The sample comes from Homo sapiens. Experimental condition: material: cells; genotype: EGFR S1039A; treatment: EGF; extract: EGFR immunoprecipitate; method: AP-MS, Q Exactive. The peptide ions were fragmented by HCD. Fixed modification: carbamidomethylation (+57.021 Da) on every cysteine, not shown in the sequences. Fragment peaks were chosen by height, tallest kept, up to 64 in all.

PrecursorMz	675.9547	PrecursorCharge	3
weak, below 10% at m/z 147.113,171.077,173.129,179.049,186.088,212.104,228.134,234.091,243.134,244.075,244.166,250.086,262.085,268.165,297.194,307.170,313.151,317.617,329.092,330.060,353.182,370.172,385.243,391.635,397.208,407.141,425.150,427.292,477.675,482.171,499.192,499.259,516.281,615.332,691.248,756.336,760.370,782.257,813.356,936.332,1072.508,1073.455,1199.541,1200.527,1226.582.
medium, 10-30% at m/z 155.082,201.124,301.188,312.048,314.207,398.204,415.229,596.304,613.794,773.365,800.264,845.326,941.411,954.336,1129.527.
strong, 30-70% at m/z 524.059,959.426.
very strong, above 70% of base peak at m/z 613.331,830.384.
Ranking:
1. CTYGCTGPGLEGCPTNGPK (99%)
PTMs: only the fixed ones
Calculated monoisotopic mass: 2024.8390 Da
Mass error: +1.6 ppm
Bonds covered: 15 of 18
Organism: Homo sapiens
Neutral mass: 2024.842 Da
Order not fixed by the main ion series: C1-T2, C5-G7
Annotation: 147.113 [y1] | 155.082 [internal GP] | 212.104 [internal GPG] | 234.091 [a2] | 243.134 [internal LE] | 244.075 [b2-H2O] | 244.166 [y2] | 262.085 [b2] | 268.165 [internal PGL] | 301.188 [y3] | 307.170 [y6^2] | 313.151 [internal PTN] | 370.172 [internal PTNG] | 397.208 [internal PGLE] | 398.204 [y4-NH3] | 407.141 [b3-H2O] | 415.229 [y4] | 425.150 [b3] | 482.171 [b4] | 499.259 [y5-NH3] | 516.281 [y5] | 596.304 [y6-NH3] | 613.331 [y6] | 613.794 [y12^2] | 756.336 [y7-NH3] | 773.365 [y7] | 782.257 [b7-H2O] | 800.264 [b7] | 813.356 [y8-NH3] | 830.384 [y8] | 936.332 [b9-H2O] | 941.411 [y9-H2O] | 954.336 [b9] | 959.426 [y9] | 1072.508 [y10] | 1129.527 [y11] | 1226.582 [y12]